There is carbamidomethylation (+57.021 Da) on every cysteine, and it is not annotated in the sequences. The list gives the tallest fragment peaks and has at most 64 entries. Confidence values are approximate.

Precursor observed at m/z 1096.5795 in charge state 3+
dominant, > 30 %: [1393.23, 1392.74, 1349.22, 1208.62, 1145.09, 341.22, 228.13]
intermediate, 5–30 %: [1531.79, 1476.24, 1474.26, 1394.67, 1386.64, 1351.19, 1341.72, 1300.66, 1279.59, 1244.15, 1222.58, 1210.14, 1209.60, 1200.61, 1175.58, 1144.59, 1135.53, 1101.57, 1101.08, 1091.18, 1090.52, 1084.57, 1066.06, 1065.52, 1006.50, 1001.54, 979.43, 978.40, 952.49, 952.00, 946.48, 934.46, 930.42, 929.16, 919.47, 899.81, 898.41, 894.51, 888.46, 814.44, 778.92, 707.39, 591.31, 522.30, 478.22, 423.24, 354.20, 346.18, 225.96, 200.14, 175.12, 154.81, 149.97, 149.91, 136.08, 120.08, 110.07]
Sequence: LNIYSPLAQSAQVQFAPERPGVIEGGFTAAR
Confidence: strong
Molecular formula: C148H231N41O44
Calculated mass: 3286.7099 Da
Backbone bonds with an ion: 13 of 30
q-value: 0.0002
Measured neutral mass: 3286.717 Da
Order not fixed by the main ion series: L1-N2, P6-L7, A11-Q12, Q14-F15, P17-A30
Labelled peaks:
120.08 imm(F)
136.08 imm(Y)
175.12 y1
200.14 a2
228.13 b2
341.22 b3
591.31 b5
778.92 y15(2+)
814.44 y16(2+)
952.00 y18(2+)
1001.54 y19(2+)
1101.08 y21(2+)
1144.59 y22(2+)
1145.09 y22(2+) iso1
1208.62 y23(2+)
1244.15 y24(2+)
1349.22 y26(2+)
1392.74 y27(2+)
1393.23 y27(2+) iso1
1474.26 y28(2+)

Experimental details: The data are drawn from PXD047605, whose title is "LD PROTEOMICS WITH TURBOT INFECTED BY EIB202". The sample analysed here came from Scophthalmus maximus. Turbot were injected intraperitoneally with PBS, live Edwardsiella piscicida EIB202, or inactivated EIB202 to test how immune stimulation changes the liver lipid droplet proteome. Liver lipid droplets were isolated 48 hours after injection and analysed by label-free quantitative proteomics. The sample: material: liver lipid droplets; time: 48 hours post-injection; treatment: PBS injection (control). Digested with trypsin. Instrument = Q Exactive HF; fragmentation = HCD.